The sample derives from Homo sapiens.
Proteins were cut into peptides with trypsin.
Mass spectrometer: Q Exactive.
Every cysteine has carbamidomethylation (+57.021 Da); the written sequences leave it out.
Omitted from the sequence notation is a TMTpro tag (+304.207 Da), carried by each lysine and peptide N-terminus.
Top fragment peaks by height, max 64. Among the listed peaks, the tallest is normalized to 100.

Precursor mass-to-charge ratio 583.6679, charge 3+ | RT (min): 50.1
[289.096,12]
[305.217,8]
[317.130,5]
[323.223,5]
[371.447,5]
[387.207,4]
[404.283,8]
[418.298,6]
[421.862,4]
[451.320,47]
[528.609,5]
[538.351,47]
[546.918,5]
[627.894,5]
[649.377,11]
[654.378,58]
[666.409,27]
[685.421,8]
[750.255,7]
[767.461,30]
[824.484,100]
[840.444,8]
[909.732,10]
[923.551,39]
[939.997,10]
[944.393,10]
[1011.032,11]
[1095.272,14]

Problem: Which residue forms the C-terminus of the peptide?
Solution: Lysine, i.e. K.

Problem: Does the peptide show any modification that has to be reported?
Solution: No.

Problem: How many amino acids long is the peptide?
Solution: Residue count: 10.

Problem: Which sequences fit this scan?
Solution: VSYIGVCQSK
Match confidence: secure, 99%

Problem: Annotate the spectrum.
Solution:
289.096,CQ internal
305.217,whole tag
317.130,GVC internal
404.283,b1
451.320,y1
538.351,y2
649.377,y3-NH3
654.378,b3
666.409,y3
767.461,b4
824.484,b5
923.551,b6

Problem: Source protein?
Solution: OCIA domain-containing protein 2 (OCIAD2, Q56VL3), residues 100 to 109.

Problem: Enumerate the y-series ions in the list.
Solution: y1, y2 and y3.